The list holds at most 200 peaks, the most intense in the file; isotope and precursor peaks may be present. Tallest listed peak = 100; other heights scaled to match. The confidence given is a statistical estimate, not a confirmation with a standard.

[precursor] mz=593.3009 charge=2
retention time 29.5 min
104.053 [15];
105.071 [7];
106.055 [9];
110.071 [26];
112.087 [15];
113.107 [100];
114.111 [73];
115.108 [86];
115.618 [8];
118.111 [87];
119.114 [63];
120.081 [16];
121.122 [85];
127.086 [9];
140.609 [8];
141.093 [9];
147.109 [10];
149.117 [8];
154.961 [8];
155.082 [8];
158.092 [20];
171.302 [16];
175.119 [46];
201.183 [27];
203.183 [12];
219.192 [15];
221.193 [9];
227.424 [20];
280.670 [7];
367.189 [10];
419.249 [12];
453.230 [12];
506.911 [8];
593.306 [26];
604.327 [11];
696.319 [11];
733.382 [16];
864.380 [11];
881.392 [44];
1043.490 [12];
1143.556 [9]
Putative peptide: [iTRAQ8plex]-NANEMFR
Match confidence: 90%
Elemental formula: C43[13C]7H80N15[15N]O15S; Monoisotopic mass: 1184.5915 Da; Precursor error: -3.6 ppm; Intensity explained: 67%; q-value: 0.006; Precursor neutral mass: 1184.587 Da; Residues whose order the peaks leave open: M5-F6
Peak labels:
| m/z | ion |
|---|---|
| 104.053 | M immonium |
| 112.087 | R-NH3 immonium |
| 113.107 | reporter |
| 114.111 | reporter |
| 115.108 | reporter |
| 118.111 | reporter |
| 119.114 | reporter |
| 121.122 | reporter |
| 158.092 | y1-NH3 |
| 175.119 | y1 |
| 419.249 | b1 |
| 453.230 | y3 |
| 593.306 | parent^2 |
| 604.327 | b3 |
| 696.319 | y5 |
| 733.382 | b4 |

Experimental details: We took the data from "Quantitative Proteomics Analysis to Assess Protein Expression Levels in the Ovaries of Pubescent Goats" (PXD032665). Sample species: Capra hircus. Recorded for this sample: strain: Anhui white goat; material: ovary; itraq mix: prepubertal and pubertal ovaries. Digestion was done with trypsin. The data come from Q Exactive HF.